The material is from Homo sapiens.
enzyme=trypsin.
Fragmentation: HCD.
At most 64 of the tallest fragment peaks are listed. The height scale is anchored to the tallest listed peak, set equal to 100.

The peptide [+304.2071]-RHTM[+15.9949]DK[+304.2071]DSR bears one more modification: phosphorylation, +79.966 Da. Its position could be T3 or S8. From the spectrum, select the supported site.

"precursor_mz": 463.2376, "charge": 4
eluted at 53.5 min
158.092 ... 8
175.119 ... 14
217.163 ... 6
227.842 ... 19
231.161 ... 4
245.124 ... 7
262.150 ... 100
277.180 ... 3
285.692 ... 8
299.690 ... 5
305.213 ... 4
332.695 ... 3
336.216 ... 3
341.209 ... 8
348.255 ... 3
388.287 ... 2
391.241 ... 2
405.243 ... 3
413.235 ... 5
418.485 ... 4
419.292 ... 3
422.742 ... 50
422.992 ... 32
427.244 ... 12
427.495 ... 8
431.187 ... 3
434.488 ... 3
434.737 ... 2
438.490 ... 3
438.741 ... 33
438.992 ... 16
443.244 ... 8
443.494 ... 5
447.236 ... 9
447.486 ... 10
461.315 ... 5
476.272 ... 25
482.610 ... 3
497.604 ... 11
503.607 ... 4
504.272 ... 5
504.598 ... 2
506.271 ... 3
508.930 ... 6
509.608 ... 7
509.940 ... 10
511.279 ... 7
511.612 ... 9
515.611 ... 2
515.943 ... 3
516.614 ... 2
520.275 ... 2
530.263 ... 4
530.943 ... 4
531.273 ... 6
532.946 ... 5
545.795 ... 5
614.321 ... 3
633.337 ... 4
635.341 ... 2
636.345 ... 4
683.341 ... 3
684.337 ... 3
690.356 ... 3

The site is T3, and the peptide is written [+304.2071]-RHT[+79.9663]M[+15.9949]DK[+304.2071]DSR. Looking at y2+ at 262.150, y4++ at 405.243 and b7+++ at 530.263, the match is with T3, not with S8.

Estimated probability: 0.95
Ion assignments:
ion	m/z
y1-NH3+	158.09
y1+	175.12
b1++	231.16
y2-NH3+	245.12
y2+	262.15
b2++	299.69
cleaved tag	305.21
b3-H3PO4++	341.21
y4++	405.24
prec-H3PO4++++	438.74
prec-H3PO4++++ isotope	438.99
prec-CH4SO++++	447.24
prec-CH4SO++++ isotope	447.49
b1+	461.32
b7+++	530.26